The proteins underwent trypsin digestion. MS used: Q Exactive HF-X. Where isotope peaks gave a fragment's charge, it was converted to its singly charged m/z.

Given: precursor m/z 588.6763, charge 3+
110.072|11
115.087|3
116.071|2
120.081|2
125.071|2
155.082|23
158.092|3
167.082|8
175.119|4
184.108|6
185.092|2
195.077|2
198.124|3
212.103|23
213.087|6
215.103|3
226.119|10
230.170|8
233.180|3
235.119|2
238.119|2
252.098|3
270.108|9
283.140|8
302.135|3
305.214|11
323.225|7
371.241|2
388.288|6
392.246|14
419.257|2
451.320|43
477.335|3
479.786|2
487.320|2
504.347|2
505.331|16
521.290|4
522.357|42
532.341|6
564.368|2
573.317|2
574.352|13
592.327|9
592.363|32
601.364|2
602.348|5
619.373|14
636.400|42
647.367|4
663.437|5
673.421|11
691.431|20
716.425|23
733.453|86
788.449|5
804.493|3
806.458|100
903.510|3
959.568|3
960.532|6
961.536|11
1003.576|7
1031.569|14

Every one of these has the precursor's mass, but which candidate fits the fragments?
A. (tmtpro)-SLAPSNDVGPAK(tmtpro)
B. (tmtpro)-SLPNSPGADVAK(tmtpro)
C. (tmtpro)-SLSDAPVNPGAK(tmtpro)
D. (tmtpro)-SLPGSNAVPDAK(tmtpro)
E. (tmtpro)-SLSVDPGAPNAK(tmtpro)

E.

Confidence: 99%
Ions assigned: 155.082 is internal PG; 184.108 is internal PN-28; 185.092 is internal DP-28; 212.103 is internal PN; 213.087 is internal DP; 215.103 is internal VD; 226.119 is internal PGA; 270.108 is internal DPG; 283.140 is internal APN; 302.135 is internal SVD; 305.214 is tag ion; 392.246 is b1; 451.320 is y1; 477.335 is a2; 479.786 is y7^2; 487.320 is b2-18; 504.347 is y2-18; 505.331 is b2; 522.357 is y2; 564.368 is a3; 574.352 is b3-18; 592.363 is b3; 619.373 is y3-17; 636.400 is y3; 663.437 is a4; 673.421 is b4-18; 691.431 is b4; 716.425 is y4-17; 733.453 is y4; 788.449 is b5-18; 804.493 is y5; 806.458 is b5; 903.510 is b6; 960.532 is b7; 1003.576 is a8; 1031.569 is b8